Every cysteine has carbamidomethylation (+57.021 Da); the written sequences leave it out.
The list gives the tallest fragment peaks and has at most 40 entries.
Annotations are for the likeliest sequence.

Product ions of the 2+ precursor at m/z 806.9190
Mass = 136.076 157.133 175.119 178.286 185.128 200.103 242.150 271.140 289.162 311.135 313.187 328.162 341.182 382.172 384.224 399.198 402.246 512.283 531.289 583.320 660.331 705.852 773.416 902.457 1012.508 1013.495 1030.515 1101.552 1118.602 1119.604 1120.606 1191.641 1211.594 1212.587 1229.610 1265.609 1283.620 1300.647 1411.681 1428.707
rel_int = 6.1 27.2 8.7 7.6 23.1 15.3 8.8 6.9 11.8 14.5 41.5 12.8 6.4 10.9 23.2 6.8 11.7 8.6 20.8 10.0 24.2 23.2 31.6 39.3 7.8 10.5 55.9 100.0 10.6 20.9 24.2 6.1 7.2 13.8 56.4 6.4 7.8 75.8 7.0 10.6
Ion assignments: 1101.552 y9; 1300.647 y11; 1229.610 y10; 1030.515 y8; 313.187 b3; 902.457 y7; 773.416 y6; 157.133 a2; 660.331 y5; 705.852 y12-H2O^2; 384.224 b4; 185.128 b2; 531.289 y4; 200.103 internal-QA; 1212.587 y10-NH3; 328.162 internal-QAQ; 289.162 y2; 402.246 y3; 1428.707 y12; 1013.495 y8-NH3; 583.320 b6; 242.150 internal-LQ; 175.119 y1; 512.283 b5; 1283.620 y11-NH3; 1012.508 y8-H2O; 1211.594 b11; 1411.681 y12-NH3; 271.140 internal-AQA; 399.198 internal-QAQA
Top candidate: ALQAQAQELEELNR (secure, 99%)
Molecular formula: C67H113N21O25
Calculated monoisotopic mass: 1611.8216 Da
Precursor error: +1.1 ppm
Matched intensity: 86%
Bond coverage: 12 of 13
Protein match: Ras association domain-containing protein 7 (RASSF7, Q02833)
Location: 272-285
Species: Homo sapiens
Stretches of unproven order: A1-L2

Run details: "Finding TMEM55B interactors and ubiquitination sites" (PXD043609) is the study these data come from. The sample originates from Homo sapiens. Recorded for this sample: strain: U2OS; material: cells; genotype: overexpression of TMEM55B-GFP; extract: GFP immunoprecipitation, gel bands. Protease used: trypsin. Instrument: Orbitrap Fusion Lumos (fragmentation by HCD).